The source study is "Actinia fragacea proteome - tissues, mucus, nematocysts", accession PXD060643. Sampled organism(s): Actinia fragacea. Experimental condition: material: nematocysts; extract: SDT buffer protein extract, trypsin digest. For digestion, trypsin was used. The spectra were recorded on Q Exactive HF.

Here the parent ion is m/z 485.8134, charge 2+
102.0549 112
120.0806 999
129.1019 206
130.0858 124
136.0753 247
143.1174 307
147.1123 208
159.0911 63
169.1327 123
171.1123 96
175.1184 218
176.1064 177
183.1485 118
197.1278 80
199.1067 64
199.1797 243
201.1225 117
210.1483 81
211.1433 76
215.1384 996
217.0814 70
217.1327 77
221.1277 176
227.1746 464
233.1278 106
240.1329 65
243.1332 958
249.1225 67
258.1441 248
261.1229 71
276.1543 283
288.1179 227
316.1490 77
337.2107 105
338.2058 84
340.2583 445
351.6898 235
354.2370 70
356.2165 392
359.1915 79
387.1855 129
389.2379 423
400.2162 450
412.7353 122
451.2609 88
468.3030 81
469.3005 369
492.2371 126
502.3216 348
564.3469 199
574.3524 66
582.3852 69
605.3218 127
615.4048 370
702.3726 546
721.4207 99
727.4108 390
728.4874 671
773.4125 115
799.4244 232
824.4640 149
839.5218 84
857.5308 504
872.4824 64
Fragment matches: 147.1123 is y1 +K | 276.1543 is y2 +E | 389.2379 is y3 +I | 502.3216 is y4 +L | 615.4048 is y5 +L | 728.4874 is y6 +I | 857.5308 is y7 +E | 243.1332 is b2 +IE | 356.2165 is b3 +I | 469.3005 is b4 +L | 582.3852 is b5 +L | 129.1019 is y1-H2O | 130.0858 is y1-NH3 | 258.1441 is y2-H2O | 839.5218 is y7-H2O | 338.2058 is b3-H2O | 215.1384 is a2 | 199.1797 is int. IL-CO | 227.1746 is int. IL | 340.2583 is int. ILL | 102.0549 is imm. E
Sequence: IEILLIEK - high
PTMs: none | Elemental formula: C46H83N9O13 | Matched intensity: 51% | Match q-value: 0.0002 | From protein: Myosin-9-like (LOC116295300, A0A6P8I228) | Protein positions: 328-335 | Precursor neutral mass: 969.612 Da | Order not fixed by the main ion series: none